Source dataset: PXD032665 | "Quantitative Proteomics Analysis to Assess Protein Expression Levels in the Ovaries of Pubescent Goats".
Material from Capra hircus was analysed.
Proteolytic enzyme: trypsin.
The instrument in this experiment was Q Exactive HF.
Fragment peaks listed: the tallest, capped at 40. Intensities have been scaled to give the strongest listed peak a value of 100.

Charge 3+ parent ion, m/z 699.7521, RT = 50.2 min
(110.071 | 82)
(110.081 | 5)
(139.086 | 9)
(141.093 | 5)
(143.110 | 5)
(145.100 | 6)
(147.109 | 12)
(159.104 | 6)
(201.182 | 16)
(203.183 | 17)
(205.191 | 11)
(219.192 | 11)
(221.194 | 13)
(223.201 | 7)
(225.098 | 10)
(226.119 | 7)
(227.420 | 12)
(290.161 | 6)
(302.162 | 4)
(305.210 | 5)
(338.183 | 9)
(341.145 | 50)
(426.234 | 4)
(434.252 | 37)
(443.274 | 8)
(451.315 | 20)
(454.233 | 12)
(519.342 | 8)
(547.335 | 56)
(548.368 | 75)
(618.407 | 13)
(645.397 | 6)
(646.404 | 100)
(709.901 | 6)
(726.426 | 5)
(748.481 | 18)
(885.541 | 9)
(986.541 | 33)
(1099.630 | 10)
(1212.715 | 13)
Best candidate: [iTRAQ8plex]-ELVPQDILHSLPK[iTRAQ8plex]
Confidence in the match: 0.99
PTMs: an iTRAQ 8-plex tag on the N-terminus and an iTRAQ 8-plex tag on K13; Elemental formula: C82[13C]14H161N23[15N]2O26; Cleavages seen: 9 of 12; Precursor neutral mass: 2096.234 Da; Residues the ladder does not order: P4-D6, S10-L11
Peaks accounted for:
- 110.07: Imm-H
- 225.10: internal-HS
- 226.12: internal-PQ
- 305.21: intact tag
- 338.18: internal-LHS
- 341.15: internal-PQD
- 434.25: b1
- 443.27: y5++
- 451.32: y1
- 519.34: a2
- 547.34: b2
- 548.37: y2
- 618.41: a3
- 646.40: b3
- 709.90: b10-H2O++
- 726.43: y10++
- 748.48: y4
- 885.54: y5
- 986.54: b6
- 1099.63: b7
- 1212.72: b8